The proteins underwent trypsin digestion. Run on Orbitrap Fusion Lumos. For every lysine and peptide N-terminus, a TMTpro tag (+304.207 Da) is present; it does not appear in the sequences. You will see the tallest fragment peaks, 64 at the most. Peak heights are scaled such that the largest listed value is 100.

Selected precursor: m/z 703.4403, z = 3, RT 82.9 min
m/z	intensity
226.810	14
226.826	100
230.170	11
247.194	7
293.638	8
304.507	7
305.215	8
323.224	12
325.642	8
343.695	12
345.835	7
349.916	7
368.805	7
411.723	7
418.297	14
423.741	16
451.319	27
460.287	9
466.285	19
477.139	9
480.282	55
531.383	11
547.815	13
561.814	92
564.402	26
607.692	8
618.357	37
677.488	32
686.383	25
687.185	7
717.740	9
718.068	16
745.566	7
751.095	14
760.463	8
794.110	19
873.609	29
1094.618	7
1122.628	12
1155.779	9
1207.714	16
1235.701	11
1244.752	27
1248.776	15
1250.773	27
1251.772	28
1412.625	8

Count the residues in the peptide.
It contains 13 residues.

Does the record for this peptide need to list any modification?
Nope.

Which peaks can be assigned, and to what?
561.814 b(7) 2+
480.282 b(6) 2+
618.357 b(8) 2+
677.488 y(3)
873.609 y(5)
451.319 y(1)
564.402 y(2)
1207.714 a(8)
423.741 b(5) 2+
1122.628 b(7)
1235.701 b(8)
305.215 whole tag

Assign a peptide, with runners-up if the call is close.
RGAEQIYIPVLIK - 99%